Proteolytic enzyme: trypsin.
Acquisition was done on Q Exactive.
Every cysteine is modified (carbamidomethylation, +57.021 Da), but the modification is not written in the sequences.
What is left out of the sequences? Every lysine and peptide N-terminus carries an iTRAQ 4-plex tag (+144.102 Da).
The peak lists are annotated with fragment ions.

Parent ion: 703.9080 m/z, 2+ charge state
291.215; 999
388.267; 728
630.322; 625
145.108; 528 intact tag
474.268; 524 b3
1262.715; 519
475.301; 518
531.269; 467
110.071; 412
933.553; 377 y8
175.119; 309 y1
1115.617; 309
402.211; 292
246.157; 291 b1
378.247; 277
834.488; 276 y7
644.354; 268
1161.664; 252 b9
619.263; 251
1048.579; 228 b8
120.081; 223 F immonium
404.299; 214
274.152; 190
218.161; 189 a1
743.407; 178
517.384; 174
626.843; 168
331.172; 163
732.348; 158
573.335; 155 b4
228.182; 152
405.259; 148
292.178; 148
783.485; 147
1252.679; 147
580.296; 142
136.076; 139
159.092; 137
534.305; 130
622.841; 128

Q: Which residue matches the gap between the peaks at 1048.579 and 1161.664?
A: Observed difference: 113.085. Matching residue: leucine or isoleucine (L/I). Residue mass: 113.084.

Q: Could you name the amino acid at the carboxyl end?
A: Arginine, R.

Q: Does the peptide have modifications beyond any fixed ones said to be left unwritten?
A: No modifications to list.

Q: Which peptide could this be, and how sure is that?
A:
* TLDVFNITIAR [0.99]